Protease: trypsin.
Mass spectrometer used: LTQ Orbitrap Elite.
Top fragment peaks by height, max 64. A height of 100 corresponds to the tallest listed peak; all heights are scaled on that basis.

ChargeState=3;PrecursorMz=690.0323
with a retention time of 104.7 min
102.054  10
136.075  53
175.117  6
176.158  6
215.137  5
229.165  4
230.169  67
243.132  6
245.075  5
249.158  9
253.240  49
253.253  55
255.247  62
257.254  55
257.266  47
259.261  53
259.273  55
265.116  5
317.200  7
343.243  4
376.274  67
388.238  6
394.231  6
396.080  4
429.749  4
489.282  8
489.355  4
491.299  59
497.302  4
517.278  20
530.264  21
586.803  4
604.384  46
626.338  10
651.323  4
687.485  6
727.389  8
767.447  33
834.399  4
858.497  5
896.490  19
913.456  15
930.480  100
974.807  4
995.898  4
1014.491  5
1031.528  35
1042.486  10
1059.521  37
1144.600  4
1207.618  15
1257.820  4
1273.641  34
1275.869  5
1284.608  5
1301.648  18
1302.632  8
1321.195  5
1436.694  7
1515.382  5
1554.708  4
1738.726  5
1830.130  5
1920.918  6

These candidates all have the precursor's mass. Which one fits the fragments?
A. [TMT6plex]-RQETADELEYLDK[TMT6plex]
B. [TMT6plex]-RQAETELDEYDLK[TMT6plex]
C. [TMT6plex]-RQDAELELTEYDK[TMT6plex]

Choice A, [TMT6plex]-RQETADELEYLDK[TMT6plex]. Matched b and y ions stand at 11 for A, 8 for B and 2 for C.

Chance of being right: 99%
Interpreted peaks: 102.054 -> Imm-E, 136.075 -> Imm-Y, 215.137 -> int(EL-CO), 230.169 -> cleaved tag, 243.132 -> int(EL), 245.075 -> int(DE), 376.274 -> y1+, 491.299 -> y2+, 497.302 -> b2-NH3+, 530.264 -> b7++, 586.803 -> b8++, 604.384 -> y3+, 626.338 -> b3-NH3+, 651.323 -> b9++, 727.389 -> b4-NH3+, 767.447 -> y4+, 896.490 -> y5+, 913.456 -> b6-NH3+, 930.480 -> b6+, 1031.528 -> a7+, 1042.486 -> b7-NH3+, 1059.521 -> b7+, 1301.648 -> b9+